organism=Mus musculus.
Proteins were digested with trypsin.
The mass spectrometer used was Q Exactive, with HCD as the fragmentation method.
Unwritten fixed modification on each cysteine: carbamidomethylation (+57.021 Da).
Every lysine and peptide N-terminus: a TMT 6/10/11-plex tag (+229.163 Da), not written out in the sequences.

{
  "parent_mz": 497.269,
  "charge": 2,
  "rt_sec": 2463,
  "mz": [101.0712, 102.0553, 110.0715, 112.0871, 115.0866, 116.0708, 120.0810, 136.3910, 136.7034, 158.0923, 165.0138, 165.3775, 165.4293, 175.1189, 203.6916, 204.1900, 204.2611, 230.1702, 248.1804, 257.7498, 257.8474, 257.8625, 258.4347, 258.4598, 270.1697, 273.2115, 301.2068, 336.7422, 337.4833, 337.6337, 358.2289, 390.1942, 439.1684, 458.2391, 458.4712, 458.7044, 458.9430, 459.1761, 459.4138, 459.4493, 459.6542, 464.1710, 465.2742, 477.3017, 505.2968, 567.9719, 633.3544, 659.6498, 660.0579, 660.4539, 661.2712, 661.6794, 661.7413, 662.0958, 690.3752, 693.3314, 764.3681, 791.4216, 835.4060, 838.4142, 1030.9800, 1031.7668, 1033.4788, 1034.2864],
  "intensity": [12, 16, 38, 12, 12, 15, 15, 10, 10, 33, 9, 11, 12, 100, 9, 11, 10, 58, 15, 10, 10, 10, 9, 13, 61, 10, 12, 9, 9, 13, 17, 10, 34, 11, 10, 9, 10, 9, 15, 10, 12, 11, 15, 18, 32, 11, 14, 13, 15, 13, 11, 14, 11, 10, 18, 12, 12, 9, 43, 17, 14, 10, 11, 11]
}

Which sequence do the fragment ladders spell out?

The precursor, m/z 497.269 with charge state 2+, has neutral mass 992.523 Da.

From the N-terminus, the b series, with one proton (1.007) as its origin:
b1 301.2068: +300.1995 = A with the terminal +229.16
b2 358.2289: +57.0221 = G
b3 505.2968: +147.0679 = F
b4 633.3544: +128.0576 = Q
b5 690.3752: +57.0208 = G
Delta (MH+ - H2O - last b): 285.14 = a gap consistent with E + R, or V + W

Combined: AGFQG[285.14 Da]. These steps give only the mass of each gap.

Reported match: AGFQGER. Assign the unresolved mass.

285.14: ER, 285.144 by calculation
Calculated mass 992.524 Da; observed 992.523 Da.

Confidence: 0.95
Labelled peaks:
175.1189  y1
693.3314  y6
301.2068  b1
358.2289  b2
505.2968  b3
633.3544  b4
690.3752  b5
158.0923  y1-NH3
273.2115  a1
477.3017  a3
101.0712  imm Q
102.0553  imm E
112.0871  imm R-NH3
120.0810  imm F
230.1702  intact tag